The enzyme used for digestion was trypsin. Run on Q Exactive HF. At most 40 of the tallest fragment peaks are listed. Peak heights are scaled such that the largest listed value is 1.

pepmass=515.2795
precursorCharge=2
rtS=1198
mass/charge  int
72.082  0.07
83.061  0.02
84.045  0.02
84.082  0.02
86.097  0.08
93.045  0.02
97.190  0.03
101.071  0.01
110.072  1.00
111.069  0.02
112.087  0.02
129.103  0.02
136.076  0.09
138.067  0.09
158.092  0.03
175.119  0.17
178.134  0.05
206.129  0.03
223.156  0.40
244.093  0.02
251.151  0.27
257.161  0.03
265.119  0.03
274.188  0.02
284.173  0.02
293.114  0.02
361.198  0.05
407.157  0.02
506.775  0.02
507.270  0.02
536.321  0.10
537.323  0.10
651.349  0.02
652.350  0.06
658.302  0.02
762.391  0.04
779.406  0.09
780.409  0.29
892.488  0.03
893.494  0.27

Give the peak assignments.
Imm-V at 72.082, Imm-Q-NH3 at 84.045, Imm-L/I at 86.097, Imm-Q at 101.071, Imm-H at 110.072, Imm-R-NH3 at 112.087, Imm-Y at 136.076, y1-NH3 at 158.092, y1 at 175.119, a2 at 223.156, internal QD at 244.093, b2 at 251.151, y2-NH3 at 257.161, y2 at 274.188, b3-H2O at 361.198, internal QDY at 407.157, y4 at 536.321, y5 at 651.349, y6 at 779.406, y7 at 892.488

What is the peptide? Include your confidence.
HLQDYVVR
Estimated confidence: firm, 99%